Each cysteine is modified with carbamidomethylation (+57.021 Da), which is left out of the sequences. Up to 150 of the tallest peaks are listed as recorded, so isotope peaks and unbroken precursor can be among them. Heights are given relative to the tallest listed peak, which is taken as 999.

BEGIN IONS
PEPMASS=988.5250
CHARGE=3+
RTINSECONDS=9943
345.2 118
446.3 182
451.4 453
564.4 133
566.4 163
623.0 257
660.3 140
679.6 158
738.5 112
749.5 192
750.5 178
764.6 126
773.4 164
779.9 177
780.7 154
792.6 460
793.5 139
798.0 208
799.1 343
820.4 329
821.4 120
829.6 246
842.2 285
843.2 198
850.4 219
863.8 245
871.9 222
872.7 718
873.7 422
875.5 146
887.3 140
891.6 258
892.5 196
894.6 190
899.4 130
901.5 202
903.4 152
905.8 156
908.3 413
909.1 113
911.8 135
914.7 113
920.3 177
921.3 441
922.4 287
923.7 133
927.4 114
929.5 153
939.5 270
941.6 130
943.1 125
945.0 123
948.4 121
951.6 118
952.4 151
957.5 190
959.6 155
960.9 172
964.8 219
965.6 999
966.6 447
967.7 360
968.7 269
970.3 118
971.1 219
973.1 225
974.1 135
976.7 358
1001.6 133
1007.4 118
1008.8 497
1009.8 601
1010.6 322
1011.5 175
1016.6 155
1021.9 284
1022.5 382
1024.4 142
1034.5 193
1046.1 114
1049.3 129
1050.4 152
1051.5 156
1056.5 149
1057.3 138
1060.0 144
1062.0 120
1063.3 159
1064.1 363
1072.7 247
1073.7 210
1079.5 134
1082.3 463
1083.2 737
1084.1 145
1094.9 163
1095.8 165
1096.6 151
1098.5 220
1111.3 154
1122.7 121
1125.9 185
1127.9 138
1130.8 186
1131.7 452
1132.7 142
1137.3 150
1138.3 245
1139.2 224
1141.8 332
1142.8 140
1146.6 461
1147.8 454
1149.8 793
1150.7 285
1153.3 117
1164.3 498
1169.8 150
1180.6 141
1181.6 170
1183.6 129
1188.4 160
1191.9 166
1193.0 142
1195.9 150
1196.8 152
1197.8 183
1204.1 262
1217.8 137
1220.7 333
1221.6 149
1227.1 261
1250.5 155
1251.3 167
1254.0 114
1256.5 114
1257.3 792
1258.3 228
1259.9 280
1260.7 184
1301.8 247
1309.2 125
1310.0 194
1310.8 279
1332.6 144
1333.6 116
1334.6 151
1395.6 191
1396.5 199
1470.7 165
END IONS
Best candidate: LSLHRPALEDLLLGSEANLTCTLTGLR (confidence 90%)
PTMs: only the fixed ones
Formula: C128H219N37O41S
Calculated mass: 2962.5910 Da
Share of listed intensity explained: 15%
Bond coverage: 8 of 26
Fragment assignments: y3 at 345.2 | y4 at 446.3 | b4 at 451.4 | y6 at 660.3 | y7 at 820.4 | y7 13C at 821.4 | y8 at 921.3 | y8 13C at 922.4 | b18^2 at 965.6 | b19^2 at 1022.5 | y9 at 1034.5 | b20^2 at 1072.7 | y21^2 at 1130.8 | y23^2 at 1257.3 | b23^2 at 1259.9

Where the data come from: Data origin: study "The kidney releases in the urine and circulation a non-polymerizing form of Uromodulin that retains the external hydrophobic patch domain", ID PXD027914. In terms of species, the sample is from Homo sapiens. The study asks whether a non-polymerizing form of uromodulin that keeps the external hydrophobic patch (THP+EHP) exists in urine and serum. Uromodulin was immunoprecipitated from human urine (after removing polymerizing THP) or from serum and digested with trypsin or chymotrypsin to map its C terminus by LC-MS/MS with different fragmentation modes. Sample conditions: method: Orbitrap Fusion Lumos, trypsin digest, CID. The peptides result from digestion with trypsin. These are CID spectra. Fragments were measured at unit resolution, so match them within 0.5 m/z.